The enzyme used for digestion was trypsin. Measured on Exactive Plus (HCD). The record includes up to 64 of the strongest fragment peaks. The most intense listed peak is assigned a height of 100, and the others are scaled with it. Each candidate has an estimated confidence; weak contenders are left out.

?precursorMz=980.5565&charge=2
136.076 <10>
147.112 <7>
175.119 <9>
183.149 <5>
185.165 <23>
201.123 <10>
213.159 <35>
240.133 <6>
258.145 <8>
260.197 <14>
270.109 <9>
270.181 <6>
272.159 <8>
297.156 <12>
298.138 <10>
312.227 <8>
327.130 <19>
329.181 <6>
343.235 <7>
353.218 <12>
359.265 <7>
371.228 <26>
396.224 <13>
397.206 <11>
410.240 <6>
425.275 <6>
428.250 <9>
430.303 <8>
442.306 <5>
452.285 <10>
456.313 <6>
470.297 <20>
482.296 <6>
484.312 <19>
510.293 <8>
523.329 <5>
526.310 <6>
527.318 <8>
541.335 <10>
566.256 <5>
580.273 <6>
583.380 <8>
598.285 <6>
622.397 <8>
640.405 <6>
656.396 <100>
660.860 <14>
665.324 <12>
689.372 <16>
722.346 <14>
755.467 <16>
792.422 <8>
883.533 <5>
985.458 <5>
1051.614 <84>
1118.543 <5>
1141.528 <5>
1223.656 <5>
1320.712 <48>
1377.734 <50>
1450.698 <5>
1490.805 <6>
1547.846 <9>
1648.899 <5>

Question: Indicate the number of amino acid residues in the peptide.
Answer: 20 residues long.

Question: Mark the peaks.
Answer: [(147.112, "y1 +K"), (260.197, "y2 +L"), (359.265, "y3 +V"), (430.303, "y4 +A"), (656.396, "y6 +PE"), (755.467, "y7 +V"), (1051.614, "y10 +PAQ"), (526.310, "y10^2+"), (1223.656, "y12 +GD"), (1320.712, "y13 +P"), (660.860, "y13^2+"), (1377.734, "y14 +G"), (689.372, "y14^2+"), (1547.846, "y16 +GL"), (1648.899, "y17 +T"), (213.159, "b2 +VI"), (312.227, "b3 +V"), (470.297, "b5 +TG"), (583.380, "b6 +L"), (640.405, "b7 +G"), (541.335, "y5-H2O"), (452.285, "b5-H2O"), (622.397, "b7-H2O"), (185.165, "a2"), (201.123, "int(VT)"), (240.133, "int(VTG-H2O)"), (258.145, "int(VTG)"), (270.109, "int(PGD)"), (272.159, "int(TGL)"), (297.156, "int(PAQ)"), (298.138, "int(PEA)"), (327.130, "int(GPGD)"), (329.181, "int(TGLG)"), (371.228, "int(IVTG)"), (396.224, "int(PAQV)"), (397.206, "int(VPEA)"), (510.293, "int(PEAVL)"), (566.256, "int(PGDPAQ)")]

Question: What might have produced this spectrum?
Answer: VIVTGLGPGDPAQVPEAVLK (confident, 99%)

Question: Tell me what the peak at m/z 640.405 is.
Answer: Peak m/z 640.405 -> b7: the first 7 residues (VIVTGLG), charge 1+.

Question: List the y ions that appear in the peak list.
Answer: y1, y2, y3, y4, y6, y7, y10, y12, y13, y14, y16 and y17.

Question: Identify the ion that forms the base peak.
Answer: The ion observed at m/z 656.396 is y6. It represents the last 6 residues (PEAVLK), charge 1+.

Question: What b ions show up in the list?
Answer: b2, b3, b5, b6 and b7.